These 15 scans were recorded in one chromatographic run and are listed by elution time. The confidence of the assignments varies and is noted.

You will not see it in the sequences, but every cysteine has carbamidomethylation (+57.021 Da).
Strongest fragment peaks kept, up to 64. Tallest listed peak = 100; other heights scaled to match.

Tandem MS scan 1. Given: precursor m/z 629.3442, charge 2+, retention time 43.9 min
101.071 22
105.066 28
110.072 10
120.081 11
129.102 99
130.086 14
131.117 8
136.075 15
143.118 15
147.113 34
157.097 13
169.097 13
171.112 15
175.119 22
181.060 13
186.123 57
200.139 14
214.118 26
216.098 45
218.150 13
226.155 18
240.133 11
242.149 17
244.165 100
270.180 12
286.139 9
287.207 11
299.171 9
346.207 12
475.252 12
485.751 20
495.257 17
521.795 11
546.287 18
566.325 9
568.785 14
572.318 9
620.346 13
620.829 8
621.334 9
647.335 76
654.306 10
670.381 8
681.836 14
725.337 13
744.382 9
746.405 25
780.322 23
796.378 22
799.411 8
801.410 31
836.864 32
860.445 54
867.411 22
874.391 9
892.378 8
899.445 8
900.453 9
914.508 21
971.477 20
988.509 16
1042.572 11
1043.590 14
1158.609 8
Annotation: none made
Sequence: no reliable match
Precursor neutral mass: 1256.674 Da

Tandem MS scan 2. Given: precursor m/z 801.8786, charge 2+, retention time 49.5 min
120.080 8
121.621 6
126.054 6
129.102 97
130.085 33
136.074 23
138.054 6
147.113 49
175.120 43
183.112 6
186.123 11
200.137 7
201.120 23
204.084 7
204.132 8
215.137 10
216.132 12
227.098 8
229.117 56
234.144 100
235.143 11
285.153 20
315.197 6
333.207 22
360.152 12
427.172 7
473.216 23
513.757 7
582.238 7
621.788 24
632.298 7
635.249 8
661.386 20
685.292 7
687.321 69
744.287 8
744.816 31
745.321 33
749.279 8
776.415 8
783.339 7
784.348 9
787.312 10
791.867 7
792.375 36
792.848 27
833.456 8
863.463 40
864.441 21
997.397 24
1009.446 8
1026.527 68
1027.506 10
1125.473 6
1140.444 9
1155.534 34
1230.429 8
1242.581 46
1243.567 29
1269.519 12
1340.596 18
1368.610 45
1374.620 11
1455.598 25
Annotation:
147.113: y1
234.144: y2
333.207: y3
661.386: y6
776.415: y7
863.463: y8
1026.527: y9
513.757: y9++
1155.534: y10
1242.581: y11
621.788: y11++
687.321: y12++
229.117: b2
360.152: b3
1269.519: b11
1368.610: b12
129.102: y1-H2O
130.085: y1-NH3
216.132: y2-H2O
315.197: y3-H2O
201.120: a2
792.375: precursor-H2O++
792.848: precursor-NH3++
136.074: Y immonium
Sequence: LDMSEYSDRTAVSK at M+1
Confidence: confident
Modified residues: none
Calculated mass: 1600.7403 Da
Intensity explained: 63%
Backbone bonds with an ion: 10 of 13
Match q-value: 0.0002
Precursor neutral mass: 1601.743 Da (M+1 peak)
Order not shown by the fragments: L1-D2, R9-A11

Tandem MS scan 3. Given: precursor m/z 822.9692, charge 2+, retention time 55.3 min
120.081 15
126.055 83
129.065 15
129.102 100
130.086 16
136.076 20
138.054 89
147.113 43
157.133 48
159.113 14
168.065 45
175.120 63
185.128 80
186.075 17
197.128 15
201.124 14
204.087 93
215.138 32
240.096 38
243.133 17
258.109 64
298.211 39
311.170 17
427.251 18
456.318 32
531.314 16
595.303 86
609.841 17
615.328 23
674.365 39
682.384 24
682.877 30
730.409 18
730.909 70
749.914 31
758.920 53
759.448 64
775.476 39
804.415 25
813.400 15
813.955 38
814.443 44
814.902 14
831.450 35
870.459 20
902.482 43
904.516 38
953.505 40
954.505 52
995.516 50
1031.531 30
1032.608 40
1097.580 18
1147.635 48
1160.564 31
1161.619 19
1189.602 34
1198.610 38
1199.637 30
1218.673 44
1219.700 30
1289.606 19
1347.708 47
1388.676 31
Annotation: none made
Sequence: unknown
Precursor neutral mass: 1643.924 Da

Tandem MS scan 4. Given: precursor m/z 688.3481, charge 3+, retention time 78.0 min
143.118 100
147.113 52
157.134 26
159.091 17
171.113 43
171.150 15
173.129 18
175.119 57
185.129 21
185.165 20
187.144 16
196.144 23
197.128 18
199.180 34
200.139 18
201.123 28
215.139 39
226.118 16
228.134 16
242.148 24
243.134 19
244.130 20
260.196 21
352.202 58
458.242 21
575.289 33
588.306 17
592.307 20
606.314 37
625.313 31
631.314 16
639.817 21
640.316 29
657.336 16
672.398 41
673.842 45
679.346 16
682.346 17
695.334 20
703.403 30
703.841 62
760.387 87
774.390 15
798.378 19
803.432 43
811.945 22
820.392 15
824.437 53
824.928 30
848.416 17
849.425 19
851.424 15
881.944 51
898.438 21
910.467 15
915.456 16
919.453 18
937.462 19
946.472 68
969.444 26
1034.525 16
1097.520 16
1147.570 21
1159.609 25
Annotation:
175.119: y1
703.403: y5
352.202: y5++
458.242: y7++
575.289: y9++
639.817: y10++
703.841: y11++
760.387: y12++
824.437: y13++
881.944: y14++
946.472: y15++
171.113: b2
1147.570: b10
898.438: y7-NH3
631.314: y10-NH3++
695.334: y11-NH3++
937.462: y15-H2O++
143.118: a2
682.346: precursor-NH3+++
215.139: int IE-CO
242.148: int LQ
243.134: int IE
244.130: int DK
159.091: W immonium
640.316: y10++ M+1
Sequence: GIEDKLQEAYPDWSVRR at M+1
Confidence: confident
Modified residues: none
Calculated mass: 2061.0280 Da
Intensity explained: 51%
Backbone bonds with an ion: 10 of 16
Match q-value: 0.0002
Precursor neutral mass: 2062.022 Da (M+1 peak)
Order not shown by the fragments: G1-I2, A9-Y10, P11-D12, W13-R16

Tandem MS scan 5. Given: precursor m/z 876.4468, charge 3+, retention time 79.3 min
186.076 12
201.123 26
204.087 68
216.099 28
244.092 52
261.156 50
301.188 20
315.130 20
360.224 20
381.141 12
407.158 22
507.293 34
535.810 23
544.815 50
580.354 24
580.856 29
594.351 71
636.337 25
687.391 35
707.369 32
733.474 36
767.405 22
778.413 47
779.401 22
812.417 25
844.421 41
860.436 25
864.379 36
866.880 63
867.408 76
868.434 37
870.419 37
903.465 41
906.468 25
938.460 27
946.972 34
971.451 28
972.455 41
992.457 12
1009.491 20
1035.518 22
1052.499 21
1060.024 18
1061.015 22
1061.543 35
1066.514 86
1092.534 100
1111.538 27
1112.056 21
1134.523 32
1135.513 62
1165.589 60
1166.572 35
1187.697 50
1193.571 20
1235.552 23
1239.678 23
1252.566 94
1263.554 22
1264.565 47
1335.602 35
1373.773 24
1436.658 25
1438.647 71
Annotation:
261.156: y2
360.224: y3
507.293: y4
636.337: y5
707.369: y6
778.413: y7
906.468: y8
1035.518: y9
1092.534: y10
1252.566: y11
1438.647: y12
733.474: b7
544.815: b11++
1187.697: b12
594.351: b12++
1373.773: b13
687.391: b13++
767.405: b14++
860.436: b16++
1060.024: b20++
535.810: b11-H2O++
315.130: int GEQ
Sequence: KAIVAHIGPSNVWCGEQAAEFVNK at M+2
Confidence: confident
Modified residues: only the fixed ones
Calculated mass: 2624.3169 Da
Intensity explained: 39%
Backbone bonds with an ion: 13 of 23
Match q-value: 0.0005
Precursor neutral mass: 2626.319 Da (M+2 peak)
Order not shown by the fragments: K1-I7, G8-N11, N23-K24

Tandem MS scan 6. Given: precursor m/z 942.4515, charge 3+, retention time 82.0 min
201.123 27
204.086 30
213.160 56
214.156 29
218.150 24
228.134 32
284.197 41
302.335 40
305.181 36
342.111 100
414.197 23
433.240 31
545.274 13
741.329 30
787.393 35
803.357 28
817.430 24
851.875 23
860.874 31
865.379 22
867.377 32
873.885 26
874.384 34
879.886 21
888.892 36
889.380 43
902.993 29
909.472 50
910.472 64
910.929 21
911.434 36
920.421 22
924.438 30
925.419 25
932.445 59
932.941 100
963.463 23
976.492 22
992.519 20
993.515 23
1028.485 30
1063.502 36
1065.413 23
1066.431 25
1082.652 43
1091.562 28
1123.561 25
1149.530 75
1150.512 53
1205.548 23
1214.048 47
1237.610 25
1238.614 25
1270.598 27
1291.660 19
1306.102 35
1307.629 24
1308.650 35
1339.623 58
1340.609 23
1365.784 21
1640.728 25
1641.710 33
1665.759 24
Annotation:
342.111: y2
201.123: b2
817.430: b8
902.993: b17++
976.492: b18++
Sequence: TVDKSTGKPTLYN[+0.9840]VSLVM[+15.9949]SDTAGTCY
Confidence: unlikely
Could also be: TVDKSTGKPTLYNVSLVM[+15.9949]SDTAGTCY at M+1 - unlikely
The extra dalton could be deamidation or an isotope peak.
Precursor neutral mass: 2824.333 Da

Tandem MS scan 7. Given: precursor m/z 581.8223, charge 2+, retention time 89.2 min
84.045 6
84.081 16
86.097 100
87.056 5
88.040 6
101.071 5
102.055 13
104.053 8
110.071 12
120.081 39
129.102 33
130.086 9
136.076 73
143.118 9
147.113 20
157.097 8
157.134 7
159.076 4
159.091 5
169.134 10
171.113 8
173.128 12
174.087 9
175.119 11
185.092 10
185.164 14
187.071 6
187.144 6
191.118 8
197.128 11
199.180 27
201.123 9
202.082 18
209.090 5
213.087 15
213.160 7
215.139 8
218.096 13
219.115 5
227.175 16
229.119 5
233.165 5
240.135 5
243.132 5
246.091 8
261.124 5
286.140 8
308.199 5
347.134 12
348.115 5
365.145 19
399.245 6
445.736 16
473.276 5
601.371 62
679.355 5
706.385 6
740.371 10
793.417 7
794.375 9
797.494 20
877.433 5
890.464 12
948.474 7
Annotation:
147.113: y1
601.371: y5
797.494: y7
399.245: y7++
202.082: b2
365.145: b3
129.102: y1-H2O
130.086: y1-NH3
347.134: b3-H2O
348.115: b3-NH3
87.056: a1
174.087: a2
169.134: int PV-CO
197.128: int PV
261.124: int YP
308.199: int PPI
84.081: K-NH3 immonium
86.097: L/I immonium
120.081: F immonium
136.076: Y immonium
Sequence: NSYPVPPIFK at M+1
Confidence: possible
Precursor neutral mass: 1161.630 Da (M+1 peak)

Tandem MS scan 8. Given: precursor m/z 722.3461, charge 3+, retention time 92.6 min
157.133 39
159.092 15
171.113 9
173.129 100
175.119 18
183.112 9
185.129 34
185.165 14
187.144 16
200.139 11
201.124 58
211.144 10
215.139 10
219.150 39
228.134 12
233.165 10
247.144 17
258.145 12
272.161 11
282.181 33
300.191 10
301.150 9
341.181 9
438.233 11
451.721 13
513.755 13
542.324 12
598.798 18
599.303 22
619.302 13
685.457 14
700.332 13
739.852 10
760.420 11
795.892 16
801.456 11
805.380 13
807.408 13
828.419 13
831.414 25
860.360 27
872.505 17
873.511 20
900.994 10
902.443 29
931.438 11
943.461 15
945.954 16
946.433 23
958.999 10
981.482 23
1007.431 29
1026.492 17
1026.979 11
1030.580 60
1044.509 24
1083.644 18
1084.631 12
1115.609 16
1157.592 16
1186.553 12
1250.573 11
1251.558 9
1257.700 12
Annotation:
438.233: y3
700.332: y5
860.360: y6
1007.431: y7
945.954: y15++
943.461: b8
1044.509: b9
1157.592: b10
258.145: y2-NH3
1026.492: b9-H2O
513.755: b9-H2O++
Sequence: LCVRPTSETLFCDFYQK at M+1
Confidence: probable
Modified residues: only the fixed ones
Calculated mass: 2163.0129 Da
Intensity explained: 16%
Backbone bonds with an ion: 7 of 16
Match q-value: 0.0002
Precursor neutral mass: 2164.016 Da (M+1 peak)
Order not shown by the fragments: L1-C2, V3-E8, D13-F14, Y15-K17

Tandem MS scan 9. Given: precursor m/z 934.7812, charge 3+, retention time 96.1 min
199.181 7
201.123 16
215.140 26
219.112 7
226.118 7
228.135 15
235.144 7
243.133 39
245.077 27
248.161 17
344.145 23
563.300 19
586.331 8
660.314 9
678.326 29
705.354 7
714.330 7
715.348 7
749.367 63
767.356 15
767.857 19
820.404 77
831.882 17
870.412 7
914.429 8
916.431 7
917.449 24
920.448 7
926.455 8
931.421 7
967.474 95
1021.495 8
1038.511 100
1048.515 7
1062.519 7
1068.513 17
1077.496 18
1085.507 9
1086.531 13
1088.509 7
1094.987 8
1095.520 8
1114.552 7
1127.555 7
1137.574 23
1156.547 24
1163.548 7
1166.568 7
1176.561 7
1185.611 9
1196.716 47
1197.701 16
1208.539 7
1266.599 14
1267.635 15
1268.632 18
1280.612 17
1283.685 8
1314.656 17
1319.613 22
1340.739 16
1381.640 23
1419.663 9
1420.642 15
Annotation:
248.161: y2
563.300: y5
678.326: y6
749.367: y7
820.404: y8
967.474: y9
1038.511: y10
1137.574: y11
1381.640: y13
243.133: b2
714.330: b7
1085.507: b10
1156.547: b11
1319.613: b12
660.314: b12++
767.356: b14++
831.882: b15++
1021.495: y10-NH3
215.140: a2
201.123: int TV
219.112: int AF
245.077: int ED
344.145: int EDV
767.857: b14++ M+1
Sequence: LEAGEDVDKQAYVDEVAFAADDTVTK at M+3
Confidence: confident
Modified residues: none
Calculated mass: 2798.3134 Da
Intensity explained: 61%
Backbone bonds with an ion: 15 of 25
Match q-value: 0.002
Precursor neutral mass: 2801.322 Da (M+3 peak)
Order not shown by the fragments: L1-E2, A3-V7, D8-Q10, D22-V24, T25-K26

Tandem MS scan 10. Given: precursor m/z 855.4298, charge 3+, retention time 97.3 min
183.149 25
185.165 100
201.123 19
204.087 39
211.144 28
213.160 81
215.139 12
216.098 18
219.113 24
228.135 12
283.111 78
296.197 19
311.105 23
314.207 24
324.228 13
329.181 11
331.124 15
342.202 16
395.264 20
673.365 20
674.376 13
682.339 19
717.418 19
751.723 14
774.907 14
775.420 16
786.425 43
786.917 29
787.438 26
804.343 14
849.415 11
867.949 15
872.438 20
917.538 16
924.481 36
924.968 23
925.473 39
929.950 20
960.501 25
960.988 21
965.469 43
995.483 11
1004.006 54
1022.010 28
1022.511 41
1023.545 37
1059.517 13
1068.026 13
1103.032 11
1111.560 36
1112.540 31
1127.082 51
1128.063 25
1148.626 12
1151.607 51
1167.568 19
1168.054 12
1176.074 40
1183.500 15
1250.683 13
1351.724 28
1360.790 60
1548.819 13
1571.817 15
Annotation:
717.418: y7
917.538: y9
1548.819: y15
774.907: y15++
867.949: y16++
924.968: y17++
960.501: y18++
1004.006: y19++
1068.026: y20++
1111.560: y21++
1176.074: y22++
213.160: b2
342.202: b3
995.483: y19-NH3++
1059.517: y20-NH3++
1103.032: y21-NH3++
1167.568: y22-NH3++
965.469: b18-H2O++
185.165: a2
314.207: a3
849.415: precursor-NH3+++
329.181: int EAK
925.473: y17++ M+1
Sequence: VLESQSANWSTDEAKTVTAGLLDK at M+1
Confidence: probable
Modified residues: none
Calculated mass: 2562.2813 Da
Intensity explained: 38%
Backbone bonds with an ion: 10 of 23
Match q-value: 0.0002
Precursor neutral mass: 2563.268 Da (M+1 peak)
Order not shown by the fragments: V1-L2, S10-K15, T16-V17, T18-K24

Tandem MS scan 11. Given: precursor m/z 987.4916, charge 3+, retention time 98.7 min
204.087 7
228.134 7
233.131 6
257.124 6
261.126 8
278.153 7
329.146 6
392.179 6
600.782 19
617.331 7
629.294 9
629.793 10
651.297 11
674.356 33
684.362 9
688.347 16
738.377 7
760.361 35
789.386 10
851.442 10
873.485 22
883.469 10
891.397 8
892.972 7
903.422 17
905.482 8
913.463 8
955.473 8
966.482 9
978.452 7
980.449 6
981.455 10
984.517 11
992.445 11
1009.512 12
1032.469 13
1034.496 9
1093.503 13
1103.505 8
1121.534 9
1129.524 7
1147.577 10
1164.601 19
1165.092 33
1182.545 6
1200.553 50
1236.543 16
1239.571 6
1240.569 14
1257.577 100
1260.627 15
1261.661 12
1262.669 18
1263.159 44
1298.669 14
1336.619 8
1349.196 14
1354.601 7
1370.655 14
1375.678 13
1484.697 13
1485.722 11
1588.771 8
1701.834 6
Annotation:
278.153: y2
617.331: y5
674.356: y6
789.386: y7
903.422: y8
1032.469: y9
1103.505: y10
1200.553: y11
600.782: y11++
1257.577: y12
629.294: y12++
1370.655: y13
1484.697: y14
684.362: b6
883.469: b9
984.517: b10
1147.577: b11
1375.678: b13
688.347: b13++
1588.771: b15
851.442: b16++
261.126: y2-NH3
1182.545: y11-H2O
1239.571: y12-H2O
1240.569: y12-NH3
1129.524: y22-NH3++
738.377: b7-NH3
966.482: b10-H2O
955.473: b19-NH3++
228.134: int NI
257.124: int QQ
329.146: int DVN
392.179: int YLD
629.793: y12++ M+1
Sequence: AKQQLDAGATYLDVNIGPAENDGPELMK at M+2
Confidence: confident
Modified residues: none
Calculated mass: 2957.4441 Da
Intensity explained: 55%
Backbone bonds with an ion: 16 of 27
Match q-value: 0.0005
Precursor neutral mass: 2959.453 Da (M+2 peak)
Order not shown by the fragments: A1-D6, A7-A9, L12-D13, P24-L26, M27-K28

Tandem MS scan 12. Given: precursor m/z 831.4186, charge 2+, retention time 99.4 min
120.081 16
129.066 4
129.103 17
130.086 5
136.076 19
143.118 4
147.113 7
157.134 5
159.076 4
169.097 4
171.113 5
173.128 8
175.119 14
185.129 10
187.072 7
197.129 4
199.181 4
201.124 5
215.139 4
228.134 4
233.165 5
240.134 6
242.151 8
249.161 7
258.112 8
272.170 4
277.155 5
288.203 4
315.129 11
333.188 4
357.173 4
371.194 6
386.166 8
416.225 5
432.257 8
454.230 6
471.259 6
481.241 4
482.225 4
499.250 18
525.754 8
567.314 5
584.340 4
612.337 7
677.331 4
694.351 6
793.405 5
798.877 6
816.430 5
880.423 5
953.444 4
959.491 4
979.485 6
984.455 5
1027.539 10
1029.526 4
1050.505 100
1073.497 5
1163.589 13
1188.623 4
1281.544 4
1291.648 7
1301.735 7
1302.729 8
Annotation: none made
Sequence: unassigned
Precursor neutral mass: 1660.823 Da

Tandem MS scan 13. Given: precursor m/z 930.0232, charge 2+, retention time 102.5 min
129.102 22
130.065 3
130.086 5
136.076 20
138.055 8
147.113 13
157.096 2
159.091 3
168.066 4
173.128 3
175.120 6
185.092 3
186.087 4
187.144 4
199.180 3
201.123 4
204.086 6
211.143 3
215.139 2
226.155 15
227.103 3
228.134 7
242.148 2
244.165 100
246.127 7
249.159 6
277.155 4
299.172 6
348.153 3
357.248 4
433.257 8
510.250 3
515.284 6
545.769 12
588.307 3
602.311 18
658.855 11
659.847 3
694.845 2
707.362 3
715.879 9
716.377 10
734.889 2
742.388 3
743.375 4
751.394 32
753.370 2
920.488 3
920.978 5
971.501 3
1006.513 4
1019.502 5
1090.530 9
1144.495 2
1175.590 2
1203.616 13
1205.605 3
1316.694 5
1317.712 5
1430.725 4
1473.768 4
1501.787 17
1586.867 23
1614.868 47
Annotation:
147.113: y1
244.165: y2
357.248: y3
277.155: b2
433.257: b3
716.377: b5
1019.502: b8
510.250: b8++
1090.530: b9
545.769: b9++
1203.616: b10
602.311: b10++
1316.694: b11
658.855: b11++
1430.725: b12
715.879: b12++
1501.787: b13
751.394: b13++
1614.868: b14
129.102: y1-H2O
130.086: y1-NH3
226.155: y2-H2O
707.362: b12-NH3++
742.388: b13-H2O++
249.159: a2
1586.867: a14
186.087: int NA
211.143: int IP
228.134: int LN
299.172: int LNA
136.076: Y immonium
159.091: W immonium
Sequence: LYRPWSSEALLNAIPK at M+1
Confidence: probable
Modified residues: none
Calculated mass: 1857.0149 Da
Intensity explained: 80%
Backbone bonds with an ion: 11 of 15
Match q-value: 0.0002
Precursor neutral mass: 1858.032 Da (M+1 peak)
Order not shown by the fragments: L1-Y2, P4-W5, S6-E8

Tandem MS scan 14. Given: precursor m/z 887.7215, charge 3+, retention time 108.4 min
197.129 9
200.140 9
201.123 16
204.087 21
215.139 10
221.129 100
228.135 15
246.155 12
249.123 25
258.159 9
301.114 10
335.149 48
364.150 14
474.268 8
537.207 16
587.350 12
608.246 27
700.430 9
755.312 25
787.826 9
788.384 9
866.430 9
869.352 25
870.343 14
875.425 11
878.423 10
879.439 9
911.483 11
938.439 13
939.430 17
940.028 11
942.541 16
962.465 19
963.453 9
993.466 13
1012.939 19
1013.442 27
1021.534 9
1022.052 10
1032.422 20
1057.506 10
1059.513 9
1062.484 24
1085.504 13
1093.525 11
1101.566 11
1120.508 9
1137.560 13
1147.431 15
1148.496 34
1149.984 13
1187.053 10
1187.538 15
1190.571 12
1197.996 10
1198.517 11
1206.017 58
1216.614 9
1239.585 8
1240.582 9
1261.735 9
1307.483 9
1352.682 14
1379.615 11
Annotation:
335.149: y2
537.207: y4
608.246: y5
755.312: y6
869.352: y7
1032.422: y8
1147.431: y9
1307.483: y10
787.826: y13++
1012.939: y16++
1062.484: y17++
1148.496: y19++
1206.017: y20++
249.123: b2
364.150: b3
938.439: b8
1085.504: b9
1239.585: b11
1352.682: b12
221.129: a2
1057.506: a9
1013.442: y16++ M+1
1240.582: b11 M+1
Sequence: TFDGDVFRFPGLCDYNFASDCR at M+2
Confidence: confident
Modified residues: only the fixed ones
Calculated mass: 2658.1268 Da
Intensity explained: 55%
Backbone bonds with an ion: 15 of 21
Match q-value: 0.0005
Precursor neutral mass: 2660.143 Da (M+2 peak)
Order not shown by the fragments: T1-F2, G4-D5, F7-R8, P10-G11, S19-D20, C21-R22

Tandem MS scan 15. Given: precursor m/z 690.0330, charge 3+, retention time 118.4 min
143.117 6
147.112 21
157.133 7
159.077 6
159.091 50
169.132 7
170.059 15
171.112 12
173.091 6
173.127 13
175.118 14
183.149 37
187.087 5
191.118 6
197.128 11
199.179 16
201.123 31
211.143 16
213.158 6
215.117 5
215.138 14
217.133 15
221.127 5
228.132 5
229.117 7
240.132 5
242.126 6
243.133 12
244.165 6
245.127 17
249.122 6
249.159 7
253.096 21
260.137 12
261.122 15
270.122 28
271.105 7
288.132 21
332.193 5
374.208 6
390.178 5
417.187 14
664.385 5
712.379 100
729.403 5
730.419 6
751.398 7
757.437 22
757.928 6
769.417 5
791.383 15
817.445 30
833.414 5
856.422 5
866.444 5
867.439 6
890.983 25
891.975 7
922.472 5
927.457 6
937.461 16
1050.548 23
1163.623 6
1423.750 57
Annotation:
147.112: y1
332.193: y3
866.444: y8
937.461: y9
1050.548: y10
1163.623: y11
1423.750: y13
712.379: y13++
817.445: y15++
890.983: y16++
288.132: b2
201.123: y2-NH3
270.122: b2-H2O
417.187: b3-H2O
260.137: a2
143.117: int LG-CO
171.112: int LG
183.149: int PI-CO
211.143: int PI
217.133: int FP-CO
221.127: int TF-CO
228.132: int NL
245.127: int FP
249.122: int TF
261.122: int PY
374.208: int IPY
159.091: W immonium
Sequence: WTFPIPYILADNLGLNAK and a sodium ion in place of a proton (+21.982 Da), position not fixed by the fragments
Confidence: probable
Precursor neutral mass: 2067.077 Da

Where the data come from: The proteins underwent trypsin digestion.